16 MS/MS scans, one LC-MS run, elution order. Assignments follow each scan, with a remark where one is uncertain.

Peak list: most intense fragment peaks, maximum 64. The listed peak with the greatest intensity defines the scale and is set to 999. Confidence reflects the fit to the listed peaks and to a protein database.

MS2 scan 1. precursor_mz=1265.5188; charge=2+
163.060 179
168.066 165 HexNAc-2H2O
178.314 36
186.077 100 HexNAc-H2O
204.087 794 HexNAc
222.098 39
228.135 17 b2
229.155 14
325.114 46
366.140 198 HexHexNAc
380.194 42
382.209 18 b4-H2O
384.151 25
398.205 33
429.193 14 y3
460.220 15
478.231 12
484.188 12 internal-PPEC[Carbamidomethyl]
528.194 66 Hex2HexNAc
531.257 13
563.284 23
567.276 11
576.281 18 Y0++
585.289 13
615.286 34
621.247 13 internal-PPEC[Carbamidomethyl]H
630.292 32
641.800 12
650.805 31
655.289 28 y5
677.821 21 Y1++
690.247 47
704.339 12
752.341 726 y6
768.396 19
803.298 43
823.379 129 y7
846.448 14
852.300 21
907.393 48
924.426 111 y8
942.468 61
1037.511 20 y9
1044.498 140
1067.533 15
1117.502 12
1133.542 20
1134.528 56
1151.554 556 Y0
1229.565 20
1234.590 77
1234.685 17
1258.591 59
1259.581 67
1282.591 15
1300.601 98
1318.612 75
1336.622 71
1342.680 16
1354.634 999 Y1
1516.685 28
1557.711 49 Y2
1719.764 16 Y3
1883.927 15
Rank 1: N[Glycan:HexNAc2Hex6]LTAPPEC[Carbamidomethyl]HL
Probability correct: 90%
Mods: an N-glycan of composition HexNAc2Hex6 on N1 and carbamidomethylation on C8; Molecular formula: C101H164N16O56S; Stretches of unproven order: P6-E7, C8-L10

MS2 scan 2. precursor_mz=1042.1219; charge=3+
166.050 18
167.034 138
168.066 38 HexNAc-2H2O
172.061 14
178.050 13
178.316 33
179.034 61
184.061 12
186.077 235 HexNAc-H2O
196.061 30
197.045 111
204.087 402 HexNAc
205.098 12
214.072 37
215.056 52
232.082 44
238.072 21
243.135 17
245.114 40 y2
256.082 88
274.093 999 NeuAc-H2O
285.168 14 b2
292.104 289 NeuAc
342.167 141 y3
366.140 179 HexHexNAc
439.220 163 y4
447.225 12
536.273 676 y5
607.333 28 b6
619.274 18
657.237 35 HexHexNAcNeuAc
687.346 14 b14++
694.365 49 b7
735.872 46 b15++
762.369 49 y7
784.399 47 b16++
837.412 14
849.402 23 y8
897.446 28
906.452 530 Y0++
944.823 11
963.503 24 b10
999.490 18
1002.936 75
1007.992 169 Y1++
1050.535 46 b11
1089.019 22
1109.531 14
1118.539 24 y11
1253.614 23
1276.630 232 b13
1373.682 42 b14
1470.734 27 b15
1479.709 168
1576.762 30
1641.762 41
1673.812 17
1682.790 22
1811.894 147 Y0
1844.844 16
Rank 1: RQGPPASPTASPEPPPPE + O-linked sugar of composition HexNAc2Hex2NeuAc2 (+1312.455 Da) (site open)
Probability correct: 90%

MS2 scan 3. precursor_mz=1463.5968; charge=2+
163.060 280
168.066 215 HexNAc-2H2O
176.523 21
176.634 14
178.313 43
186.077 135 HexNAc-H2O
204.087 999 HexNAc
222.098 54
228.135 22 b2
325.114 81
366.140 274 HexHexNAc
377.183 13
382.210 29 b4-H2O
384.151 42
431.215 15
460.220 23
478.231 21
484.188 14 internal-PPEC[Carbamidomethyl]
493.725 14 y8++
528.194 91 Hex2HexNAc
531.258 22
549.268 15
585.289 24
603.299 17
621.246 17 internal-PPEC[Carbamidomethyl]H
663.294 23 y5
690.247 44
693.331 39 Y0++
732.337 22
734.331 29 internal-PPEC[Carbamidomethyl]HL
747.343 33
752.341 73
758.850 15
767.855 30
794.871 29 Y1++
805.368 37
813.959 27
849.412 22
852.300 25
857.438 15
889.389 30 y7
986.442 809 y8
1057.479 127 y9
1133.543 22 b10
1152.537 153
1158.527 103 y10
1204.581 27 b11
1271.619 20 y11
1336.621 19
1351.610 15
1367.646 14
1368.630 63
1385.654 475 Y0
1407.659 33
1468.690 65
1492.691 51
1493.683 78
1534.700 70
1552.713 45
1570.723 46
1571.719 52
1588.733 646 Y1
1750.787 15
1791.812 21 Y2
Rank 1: N[Glycan:HexNAc2Hex7]LTAPPEC[Carbamidomethyl]HLAY
Probability correct: 90%
Mods: an N-glycan of composition HexNAc2Hex7 on N1 and carbamidomethylation on C8; Molecular formula: C119H188N18O64S; Stretches of unproven order: P6-E7, C8-L10

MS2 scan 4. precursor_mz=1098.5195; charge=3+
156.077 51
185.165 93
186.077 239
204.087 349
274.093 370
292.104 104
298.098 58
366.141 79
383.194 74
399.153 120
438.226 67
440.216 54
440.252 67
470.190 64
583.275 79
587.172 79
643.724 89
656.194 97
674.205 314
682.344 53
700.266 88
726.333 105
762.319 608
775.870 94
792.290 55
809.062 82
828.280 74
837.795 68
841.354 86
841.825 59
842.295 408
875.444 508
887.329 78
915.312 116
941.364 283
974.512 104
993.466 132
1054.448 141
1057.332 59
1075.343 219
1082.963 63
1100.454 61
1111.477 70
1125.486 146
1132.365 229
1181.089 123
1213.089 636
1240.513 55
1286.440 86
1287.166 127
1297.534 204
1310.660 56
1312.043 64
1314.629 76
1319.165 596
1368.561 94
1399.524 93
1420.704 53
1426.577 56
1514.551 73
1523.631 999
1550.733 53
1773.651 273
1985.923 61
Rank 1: not identified

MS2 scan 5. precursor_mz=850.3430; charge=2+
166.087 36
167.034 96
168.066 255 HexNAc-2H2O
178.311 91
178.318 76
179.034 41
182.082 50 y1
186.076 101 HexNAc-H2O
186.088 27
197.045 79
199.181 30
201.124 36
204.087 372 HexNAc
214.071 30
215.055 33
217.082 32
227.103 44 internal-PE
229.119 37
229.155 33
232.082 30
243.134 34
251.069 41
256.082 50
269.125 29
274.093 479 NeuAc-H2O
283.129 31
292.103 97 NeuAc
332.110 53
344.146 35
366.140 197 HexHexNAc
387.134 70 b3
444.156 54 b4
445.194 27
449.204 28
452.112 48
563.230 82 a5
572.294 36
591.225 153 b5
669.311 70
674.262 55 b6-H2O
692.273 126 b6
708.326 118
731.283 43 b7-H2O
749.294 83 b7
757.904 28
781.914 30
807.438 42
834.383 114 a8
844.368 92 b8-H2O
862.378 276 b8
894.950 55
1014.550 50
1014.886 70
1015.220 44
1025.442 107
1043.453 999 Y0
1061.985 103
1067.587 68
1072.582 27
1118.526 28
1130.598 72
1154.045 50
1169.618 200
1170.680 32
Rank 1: C[Carbamidomethyl]PEGFT[Glycan:O-HexNAc1Hex1NeuAc1]GLY
Probability correct: 90%
Mods: carbamidomethylation on C1 and O-linked sugar of composition HexNAc1Hex1NeuAc1 on T6; Molecular formula: C72H106N12O33S; Stretches of unproven order: C1-E3

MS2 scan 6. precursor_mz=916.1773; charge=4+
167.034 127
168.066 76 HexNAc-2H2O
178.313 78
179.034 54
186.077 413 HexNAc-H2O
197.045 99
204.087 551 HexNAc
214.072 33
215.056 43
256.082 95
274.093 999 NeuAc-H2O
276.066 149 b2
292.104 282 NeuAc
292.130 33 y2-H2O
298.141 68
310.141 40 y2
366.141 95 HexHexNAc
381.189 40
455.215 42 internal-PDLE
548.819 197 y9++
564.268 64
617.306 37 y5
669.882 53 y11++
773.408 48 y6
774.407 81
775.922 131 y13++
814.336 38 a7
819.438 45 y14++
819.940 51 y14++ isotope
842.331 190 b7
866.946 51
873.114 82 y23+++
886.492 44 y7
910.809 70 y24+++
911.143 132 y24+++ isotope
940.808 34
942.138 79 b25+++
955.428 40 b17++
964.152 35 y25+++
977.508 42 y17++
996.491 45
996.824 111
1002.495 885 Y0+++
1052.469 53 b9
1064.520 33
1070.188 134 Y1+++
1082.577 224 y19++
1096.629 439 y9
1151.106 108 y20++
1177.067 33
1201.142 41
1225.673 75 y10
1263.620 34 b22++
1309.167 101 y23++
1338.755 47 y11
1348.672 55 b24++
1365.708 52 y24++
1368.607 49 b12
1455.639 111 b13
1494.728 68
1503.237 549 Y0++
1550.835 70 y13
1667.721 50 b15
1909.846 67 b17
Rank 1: DC[Carbamidomethyl]LGC[Carbamidomethyl]VHPISTQSPDLEPILRHGIQY with O-linked sugar of composition HexNAc1Hex1NeuAc1 (+656.228 Da) (unlocalised)
Probability correct: 90%

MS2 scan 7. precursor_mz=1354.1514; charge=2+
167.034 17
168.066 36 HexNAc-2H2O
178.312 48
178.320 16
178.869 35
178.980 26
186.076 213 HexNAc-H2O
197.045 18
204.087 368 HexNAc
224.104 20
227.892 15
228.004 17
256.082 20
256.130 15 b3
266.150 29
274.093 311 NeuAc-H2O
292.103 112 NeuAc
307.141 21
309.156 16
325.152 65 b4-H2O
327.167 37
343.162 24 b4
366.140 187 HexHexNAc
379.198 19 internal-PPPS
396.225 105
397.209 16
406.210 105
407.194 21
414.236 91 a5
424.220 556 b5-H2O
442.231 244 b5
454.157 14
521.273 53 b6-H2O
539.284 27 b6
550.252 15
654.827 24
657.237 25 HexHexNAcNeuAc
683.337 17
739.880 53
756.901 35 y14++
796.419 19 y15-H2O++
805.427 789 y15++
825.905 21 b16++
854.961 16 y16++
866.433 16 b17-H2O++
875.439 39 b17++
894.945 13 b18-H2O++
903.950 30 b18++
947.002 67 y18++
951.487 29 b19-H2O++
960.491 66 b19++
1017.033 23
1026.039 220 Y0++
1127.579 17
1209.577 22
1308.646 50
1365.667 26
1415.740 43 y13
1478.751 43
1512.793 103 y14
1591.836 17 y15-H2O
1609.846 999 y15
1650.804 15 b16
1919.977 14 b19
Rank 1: TGPSVPPPSSERISEEVGLL and O-linked sugar of composition HexNAc1Hex1NeuAc1 (+656.228 Da), position not fixed by the fragments
Probability correct: 90%

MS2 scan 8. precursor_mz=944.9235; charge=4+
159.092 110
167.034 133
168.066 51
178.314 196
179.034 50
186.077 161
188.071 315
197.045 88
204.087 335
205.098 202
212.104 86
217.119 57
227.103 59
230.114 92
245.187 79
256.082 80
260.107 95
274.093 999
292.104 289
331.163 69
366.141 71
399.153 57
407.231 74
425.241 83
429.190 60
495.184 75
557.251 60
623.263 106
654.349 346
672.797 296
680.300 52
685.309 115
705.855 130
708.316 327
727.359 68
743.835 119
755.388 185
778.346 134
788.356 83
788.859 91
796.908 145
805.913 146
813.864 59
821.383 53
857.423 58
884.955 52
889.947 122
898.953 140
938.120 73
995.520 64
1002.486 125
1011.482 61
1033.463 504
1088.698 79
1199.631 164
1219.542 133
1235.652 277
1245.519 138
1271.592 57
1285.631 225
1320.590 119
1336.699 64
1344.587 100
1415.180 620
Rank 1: no reliable match

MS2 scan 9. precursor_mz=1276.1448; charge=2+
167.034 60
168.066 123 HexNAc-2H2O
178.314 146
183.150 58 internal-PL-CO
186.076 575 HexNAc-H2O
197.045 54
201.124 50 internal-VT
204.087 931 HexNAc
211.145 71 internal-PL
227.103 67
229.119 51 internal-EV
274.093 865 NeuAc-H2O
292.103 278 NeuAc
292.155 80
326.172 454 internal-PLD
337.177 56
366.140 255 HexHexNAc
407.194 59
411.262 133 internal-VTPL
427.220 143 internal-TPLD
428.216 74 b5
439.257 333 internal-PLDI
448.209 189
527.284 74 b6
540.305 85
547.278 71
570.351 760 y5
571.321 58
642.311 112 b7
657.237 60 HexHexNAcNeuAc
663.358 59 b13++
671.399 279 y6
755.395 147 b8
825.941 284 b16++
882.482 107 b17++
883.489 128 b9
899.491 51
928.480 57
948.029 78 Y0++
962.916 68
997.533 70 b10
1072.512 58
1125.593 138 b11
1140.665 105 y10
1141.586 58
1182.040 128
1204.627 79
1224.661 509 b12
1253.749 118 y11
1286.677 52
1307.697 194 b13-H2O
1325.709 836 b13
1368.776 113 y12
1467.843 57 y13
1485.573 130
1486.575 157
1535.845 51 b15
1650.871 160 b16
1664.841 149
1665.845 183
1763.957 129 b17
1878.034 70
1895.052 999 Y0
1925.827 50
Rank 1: LAGGEVDLKNQVT[Glycan:O-HexNAc1Hex1NeuAc1]PLDIL
Probability correct: 90%
Mods: O-linked sugar of composition HexNAc1Hex1NeuAc1 on T13; Molecular formula: C109H183N23O46; Stretches of unproven order: L1-E5, P14-L15

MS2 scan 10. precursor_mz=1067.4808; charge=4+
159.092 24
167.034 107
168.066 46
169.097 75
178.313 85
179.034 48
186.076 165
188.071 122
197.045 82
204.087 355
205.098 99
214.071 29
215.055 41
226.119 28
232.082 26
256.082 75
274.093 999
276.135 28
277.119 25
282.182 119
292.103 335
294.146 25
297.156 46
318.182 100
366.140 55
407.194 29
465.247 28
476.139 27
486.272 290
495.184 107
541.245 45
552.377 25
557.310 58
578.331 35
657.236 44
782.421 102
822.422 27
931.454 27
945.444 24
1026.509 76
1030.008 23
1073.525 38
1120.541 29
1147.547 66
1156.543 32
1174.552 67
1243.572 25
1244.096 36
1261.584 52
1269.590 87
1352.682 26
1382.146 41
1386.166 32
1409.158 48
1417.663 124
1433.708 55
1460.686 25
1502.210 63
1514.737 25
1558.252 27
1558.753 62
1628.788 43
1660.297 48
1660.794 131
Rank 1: no peptide assigned

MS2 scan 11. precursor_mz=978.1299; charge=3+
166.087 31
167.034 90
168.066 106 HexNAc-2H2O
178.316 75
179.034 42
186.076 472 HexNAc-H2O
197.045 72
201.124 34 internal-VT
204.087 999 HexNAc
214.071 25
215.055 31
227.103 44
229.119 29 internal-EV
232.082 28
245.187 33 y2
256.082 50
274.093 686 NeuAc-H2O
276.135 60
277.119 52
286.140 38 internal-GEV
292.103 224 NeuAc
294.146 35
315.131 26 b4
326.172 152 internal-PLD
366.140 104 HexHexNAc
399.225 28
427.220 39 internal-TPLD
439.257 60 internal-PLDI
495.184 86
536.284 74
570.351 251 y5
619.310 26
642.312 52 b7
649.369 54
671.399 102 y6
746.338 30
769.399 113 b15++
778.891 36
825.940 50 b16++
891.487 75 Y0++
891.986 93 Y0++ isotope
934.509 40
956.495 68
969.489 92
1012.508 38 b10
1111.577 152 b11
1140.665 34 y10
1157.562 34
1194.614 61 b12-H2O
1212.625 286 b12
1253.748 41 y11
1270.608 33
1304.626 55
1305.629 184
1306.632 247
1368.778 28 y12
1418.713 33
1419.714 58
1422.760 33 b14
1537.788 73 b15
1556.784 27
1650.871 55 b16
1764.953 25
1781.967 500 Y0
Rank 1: AGGEVDLKNQVT[Glycan:O-HexNAc2Hex1NeuAc2]PLDIL
Probability correct: 90%
Mods: O-linked sugar of composition HexNAc2Hex1NeuAc2 on T12; Molecular formula: C122H202N24O58; Stretches of unproven order: A1-E4, K8-Q10, P13-L14

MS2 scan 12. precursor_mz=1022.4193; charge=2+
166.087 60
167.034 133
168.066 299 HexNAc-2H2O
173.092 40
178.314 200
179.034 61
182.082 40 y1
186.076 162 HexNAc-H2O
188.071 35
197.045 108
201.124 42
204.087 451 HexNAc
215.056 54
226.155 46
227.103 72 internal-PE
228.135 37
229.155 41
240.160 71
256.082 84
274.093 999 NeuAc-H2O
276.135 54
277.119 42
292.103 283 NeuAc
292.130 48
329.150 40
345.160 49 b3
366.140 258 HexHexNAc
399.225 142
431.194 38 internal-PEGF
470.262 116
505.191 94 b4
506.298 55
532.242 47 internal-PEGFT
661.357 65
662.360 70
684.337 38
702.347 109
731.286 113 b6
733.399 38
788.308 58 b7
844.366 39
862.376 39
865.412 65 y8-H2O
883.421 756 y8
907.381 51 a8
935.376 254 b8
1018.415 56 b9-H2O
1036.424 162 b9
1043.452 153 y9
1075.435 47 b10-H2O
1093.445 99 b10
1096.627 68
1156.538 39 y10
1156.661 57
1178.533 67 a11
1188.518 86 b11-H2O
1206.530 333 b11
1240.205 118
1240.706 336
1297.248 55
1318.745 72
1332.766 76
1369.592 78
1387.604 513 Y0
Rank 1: AC[Carbamidomethyl]LC[Carbamidomethyl]PEGFT[Glycan:O-HexNAc1Hex1NeuAc1]GLY
Probability correct: 90%
Mods: carbamidomethylation on C2, carbamidomethylation on C4 and O-linked sugar of composition HexNAc1Hex1NeuAc1 on T9; Molecular formula: C86H130N16O37S2; Stretches of unproven order: A1-C2, P5-E6

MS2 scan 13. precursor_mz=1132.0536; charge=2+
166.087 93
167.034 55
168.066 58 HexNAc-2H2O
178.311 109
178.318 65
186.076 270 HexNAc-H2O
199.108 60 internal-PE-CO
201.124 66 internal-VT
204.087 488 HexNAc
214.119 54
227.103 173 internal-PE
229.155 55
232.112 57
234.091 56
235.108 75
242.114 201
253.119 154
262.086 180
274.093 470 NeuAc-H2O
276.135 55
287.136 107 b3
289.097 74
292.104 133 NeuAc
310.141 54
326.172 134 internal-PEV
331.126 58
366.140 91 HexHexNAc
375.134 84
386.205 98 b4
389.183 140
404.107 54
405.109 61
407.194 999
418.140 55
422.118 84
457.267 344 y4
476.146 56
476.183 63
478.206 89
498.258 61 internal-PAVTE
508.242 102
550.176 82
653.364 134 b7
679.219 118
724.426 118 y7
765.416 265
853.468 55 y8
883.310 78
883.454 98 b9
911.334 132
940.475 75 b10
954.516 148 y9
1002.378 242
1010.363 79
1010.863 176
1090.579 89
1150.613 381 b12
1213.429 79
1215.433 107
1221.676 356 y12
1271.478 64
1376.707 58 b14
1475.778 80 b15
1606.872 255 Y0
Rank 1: SQAVPAVTEGPIPEVL with O-linked sugar of composition HexNAc1Hex1NeuAc1 (+656.228 Da); the site is not settled
Probability correct: 90%

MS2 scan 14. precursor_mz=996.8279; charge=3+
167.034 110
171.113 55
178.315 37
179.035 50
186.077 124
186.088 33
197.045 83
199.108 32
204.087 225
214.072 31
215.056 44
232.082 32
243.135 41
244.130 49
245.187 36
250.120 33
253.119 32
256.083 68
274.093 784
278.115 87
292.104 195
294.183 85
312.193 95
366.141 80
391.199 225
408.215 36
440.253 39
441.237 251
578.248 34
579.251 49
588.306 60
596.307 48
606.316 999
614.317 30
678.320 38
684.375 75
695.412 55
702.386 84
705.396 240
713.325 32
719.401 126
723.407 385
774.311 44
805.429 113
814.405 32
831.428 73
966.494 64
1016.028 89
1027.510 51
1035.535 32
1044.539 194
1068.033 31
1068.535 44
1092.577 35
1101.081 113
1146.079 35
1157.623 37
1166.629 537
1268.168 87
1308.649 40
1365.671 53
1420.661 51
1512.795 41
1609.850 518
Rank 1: unidentified

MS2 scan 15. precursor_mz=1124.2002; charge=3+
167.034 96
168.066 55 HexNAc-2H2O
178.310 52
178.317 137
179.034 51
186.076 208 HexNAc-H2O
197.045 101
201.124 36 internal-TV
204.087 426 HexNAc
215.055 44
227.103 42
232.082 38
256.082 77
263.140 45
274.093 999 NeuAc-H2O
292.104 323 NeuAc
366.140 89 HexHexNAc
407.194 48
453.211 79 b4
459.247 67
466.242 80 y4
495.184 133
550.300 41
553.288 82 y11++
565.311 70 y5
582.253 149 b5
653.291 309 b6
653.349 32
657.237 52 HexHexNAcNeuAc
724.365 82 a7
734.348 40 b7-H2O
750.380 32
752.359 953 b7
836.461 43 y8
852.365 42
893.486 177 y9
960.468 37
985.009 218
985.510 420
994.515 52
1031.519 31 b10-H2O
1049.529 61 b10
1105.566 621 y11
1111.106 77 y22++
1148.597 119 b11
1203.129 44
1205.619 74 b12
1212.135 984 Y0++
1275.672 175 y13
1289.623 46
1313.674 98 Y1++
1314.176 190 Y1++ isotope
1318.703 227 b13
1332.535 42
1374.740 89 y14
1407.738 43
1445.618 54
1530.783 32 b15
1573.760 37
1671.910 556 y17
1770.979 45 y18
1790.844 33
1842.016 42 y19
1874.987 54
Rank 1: SDLHEAVPTVVGIPDGTAVVGRSF + O-linked sugar of composition HexNAc1Hex1NeuAc2 (+947.323 Da) (site open)
Probability correct: 90%

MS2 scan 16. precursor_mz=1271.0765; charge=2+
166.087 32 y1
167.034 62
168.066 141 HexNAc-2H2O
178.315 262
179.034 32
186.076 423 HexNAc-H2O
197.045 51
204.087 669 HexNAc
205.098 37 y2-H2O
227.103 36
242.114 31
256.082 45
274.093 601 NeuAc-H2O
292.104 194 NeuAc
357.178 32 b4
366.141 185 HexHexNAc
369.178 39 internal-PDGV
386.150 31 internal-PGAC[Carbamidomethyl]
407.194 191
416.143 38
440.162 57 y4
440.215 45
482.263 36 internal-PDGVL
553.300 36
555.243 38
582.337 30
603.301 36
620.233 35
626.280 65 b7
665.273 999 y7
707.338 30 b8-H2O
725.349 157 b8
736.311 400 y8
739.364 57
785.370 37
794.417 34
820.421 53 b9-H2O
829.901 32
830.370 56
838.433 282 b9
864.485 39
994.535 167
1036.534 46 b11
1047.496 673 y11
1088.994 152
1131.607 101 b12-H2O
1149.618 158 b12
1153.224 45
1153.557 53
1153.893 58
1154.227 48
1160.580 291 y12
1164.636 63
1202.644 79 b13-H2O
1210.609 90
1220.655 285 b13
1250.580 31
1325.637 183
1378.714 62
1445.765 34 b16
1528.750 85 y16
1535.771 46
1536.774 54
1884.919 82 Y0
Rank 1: AVDAPDGVLPT[Glycan:O-HexNAc1Hex1NeuAc1]IAPGAC[Carbamidomethyl]GGF
Probability correct: 90%
Mods: O-linked sugar of composition HexNAc1Hex1NeuAc1 on T11 and carbamidomethylation on C17; Molecular formula: C108H169N23O45S; Stretches of unproven order: A1-A4, P5-G7, P10-T11, P14-A16, C17-G19

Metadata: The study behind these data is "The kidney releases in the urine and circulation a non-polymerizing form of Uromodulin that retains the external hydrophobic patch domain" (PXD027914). The origin of the sample is Homo sapiens. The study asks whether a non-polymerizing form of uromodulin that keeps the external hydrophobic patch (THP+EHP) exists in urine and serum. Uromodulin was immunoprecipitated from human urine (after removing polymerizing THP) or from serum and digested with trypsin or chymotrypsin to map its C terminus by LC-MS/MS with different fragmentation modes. Recorded for this sample: method: Orbitrap Fusion Lumos, chymotrypsin digest, EThcD. The digestion used chymotrypsin. These are HCD spectra.